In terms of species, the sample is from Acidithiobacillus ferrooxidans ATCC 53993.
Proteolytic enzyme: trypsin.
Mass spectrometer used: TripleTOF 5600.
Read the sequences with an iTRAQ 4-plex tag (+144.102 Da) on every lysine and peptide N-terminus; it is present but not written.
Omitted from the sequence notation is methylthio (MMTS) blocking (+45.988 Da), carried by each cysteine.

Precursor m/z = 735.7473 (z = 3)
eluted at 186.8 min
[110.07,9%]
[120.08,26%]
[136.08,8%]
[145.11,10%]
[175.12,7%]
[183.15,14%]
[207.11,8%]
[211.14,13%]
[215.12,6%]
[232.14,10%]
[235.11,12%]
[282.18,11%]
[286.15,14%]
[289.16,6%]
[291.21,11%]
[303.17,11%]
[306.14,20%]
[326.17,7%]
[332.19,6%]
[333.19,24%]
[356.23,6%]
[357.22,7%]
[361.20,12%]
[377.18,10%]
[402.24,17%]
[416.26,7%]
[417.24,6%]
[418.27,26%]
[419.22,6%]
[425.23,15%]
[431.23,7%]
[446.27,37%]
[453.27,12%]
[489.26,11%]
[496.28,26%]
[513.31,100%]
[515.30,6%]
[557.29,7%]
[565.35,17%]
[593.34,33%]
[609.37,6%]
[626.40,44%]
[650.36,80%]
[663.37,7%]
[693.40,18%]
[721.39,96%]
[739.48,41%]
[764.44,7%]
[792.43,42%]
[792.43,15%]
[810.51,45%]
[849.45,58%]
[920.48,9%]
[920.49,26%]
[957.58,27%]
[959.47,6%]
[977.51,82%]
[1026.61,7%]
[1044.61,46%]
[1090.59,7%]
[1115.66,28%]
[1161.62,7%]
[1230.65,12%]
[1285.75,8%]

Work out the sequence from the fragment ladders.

The uncharged mass of the precursor at m/z 735.7473 (3+) is 2204.220 Da.

Here is the y series, read from the C-terminus and starting from water plus a proton (19.018):
y1 175.12: +156.10 = R
y? 303.17: +128.05 = possibly Q, or A + G (order not shown)
y? 416.26: +113.09 = L/I
y? 513.31: +97.05 = P
y? 626.40: +113.09 = L/I
y? 739.48: +113.08 = L/I
y? 810.51: +71.03 = A
y? 957.58: +147.07 = F
y? 1044.61: +87.03 = S
y? 1115.66: +71.05 = A
y? 1285.75: +170.09 = possibly A + V, or G + L/I (order not shown)
Interval from the last y ion to the full peptide (MH+): 919.48 = residues not identified by this step

Starting from a proton (1.007), the b series reads from the N-terminus:
b1 232.14: +231.13 = S with the terminal +144.10
b2 333.19: +101.05 = T
b3 446.27: +113.08 = L/I
b4 593.34: +147.07 = F
b5 650.36: +57.02 = G
b6 721.39: +71.03 = A
b7 792.43: +71.04 = A
b8 849.45: +57.02 = G
b9 920.49: +71.04 = A
b10 977.51: +57.02 = G
b11 1090.59: +113.08 = L/I
b12 1161.62: +71.03 = A

Combined: STLFGAAGAGLASFALLPL<128.05>R. These steps give only the mass of each gap. Mass does not tell L from I, so L stands for either.

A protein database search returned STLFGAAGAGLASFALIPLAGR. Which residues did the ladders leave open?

AG accounts for the 128.05 gap (calc. 128.059).
Peptide mass: 2204.244 Da (calculated).

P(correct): 99%
Annotated peaks: {"y5": 513.31, "b6": 721.39, "b10": 977.51, "b5": 650.36, "b8": 849.45, "y10": 1044.61, "y8": 810.51, "y6": 626.40, "y7": 739.48, "b3": 446.27, "b4": 593.34, "y11": 1115.66, "y9": 957.58, "a3": 418.27, "y5-NH3": 496.28, "F immonium": 120.08, "b9": 920.49, "b2": 333.19, "internal ASF": 306.14, "a6": 693.40, "a4": 565.35, "b7": 792.43, "y3-NH3": 286.15, "internal IP": 211.14, "b13-H2O": 1230.65, "internal SF": 235.11, "y3": 303.17, "internal PLA": 282.18, "b1": 232.14, "internal ASFA": 377.18, "cleaved tag": 145.11, "y13": 1285.75, "internal SF-CO": 207.11, "b11": 1090.59, "y4": 416.26, "y10-H2O": 1026.61, "y1": 175.12, "a7": 764.44, "b12": 1161.62, "y6-NH3": 609.37, "internal TLFG": 419.22, "y2-NH3": 215.12}